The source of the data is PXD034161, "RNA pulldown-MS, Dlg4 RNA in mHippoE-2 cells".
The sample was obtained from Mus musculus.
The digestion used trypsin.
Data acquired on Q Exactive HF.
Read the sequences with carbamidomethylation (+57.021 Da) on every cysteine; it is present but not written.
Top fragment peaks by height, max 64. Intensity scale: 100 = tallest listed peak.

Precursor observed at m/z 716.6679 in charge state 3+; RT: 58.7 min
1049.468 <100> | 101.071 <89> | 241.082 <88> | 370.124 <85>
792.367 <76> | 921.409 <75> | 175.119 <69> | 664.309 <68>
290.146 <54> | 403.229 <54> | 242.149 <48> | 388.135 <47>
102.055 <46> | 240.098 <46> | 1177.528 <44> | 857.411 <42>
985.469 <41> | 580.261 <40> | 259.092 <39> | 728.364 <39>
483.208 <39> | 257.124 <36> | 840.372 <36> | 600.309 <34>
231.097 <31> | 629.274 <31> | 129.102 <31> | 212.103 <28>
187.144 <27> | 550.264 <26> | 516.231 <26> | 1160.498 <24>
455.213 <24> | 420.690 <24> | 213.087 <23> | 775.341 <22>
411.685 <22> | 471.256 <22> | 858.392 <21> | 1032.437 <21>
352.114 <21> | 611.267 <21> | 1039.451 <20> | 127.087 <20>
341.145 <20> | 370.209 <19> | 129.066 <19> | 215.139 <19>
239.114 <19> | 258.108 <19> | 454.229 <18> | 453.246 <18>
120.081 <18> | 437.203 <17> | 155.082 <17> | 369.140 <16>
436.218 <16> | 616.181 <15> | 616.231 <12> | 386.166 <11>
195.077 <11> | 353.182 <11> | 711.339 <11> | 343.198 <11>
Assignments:
y1 +R 175.119
y2 +D 290.146
y3 +L 403.229
y4 +M[Oxidation] 550.264
y5 +N 664.309
y6 +Q 792.367
y7 +E 921.409
y8 +Q 1049.468
y9 +Q 1177.528
b2 +EE 259.092
b3 +E 388.135
b5 +LQ 629.274
b7 +QT 858.392
y5-64 600.309
y6-64 728.364
y6-17 775.341
y7-64 857.411
y8-64 985.469
y8-17 1032.437
y8-18^2+ 516.231
y9-17 1160.498
y9-18^2+ 580.261
b2-18 241.082
b3-18 370.124
b4-18 483.208
b5-18 611.267
b7-18 840.372
a1 102.055
a2 231.097
TL-28 internal 187.144
TL internal 215.139
QE-18 internal 240.098
LQ internal 242.149
QQ internal 257.124
QE internal 258.108
QTL internal 343.198
LQQ internal 370.209
QQE internal 386.166
LQQT internal 471.256
immonium Q 101.071
First choice: EEELQQTLQQEQNM[Oxidation]LDR
Probability: 99%
Modifications: oxidation on M14
Molecular formula: C86H142N26O36S
Monoisotopic mass: 2146.9801 Da
Precursor error: +0.8 ppm
Matched intensity: 79%
Bonds covered: 13 of 16
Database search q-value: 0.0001
Protein match: Plectin (Plec, Q9QXS1)
Residues: 2207-2223
Species: Mus musculus
Measured neutral mass: 2146.982 Da
Order not fixed by the main ion series: L4-Q5, Q6-T7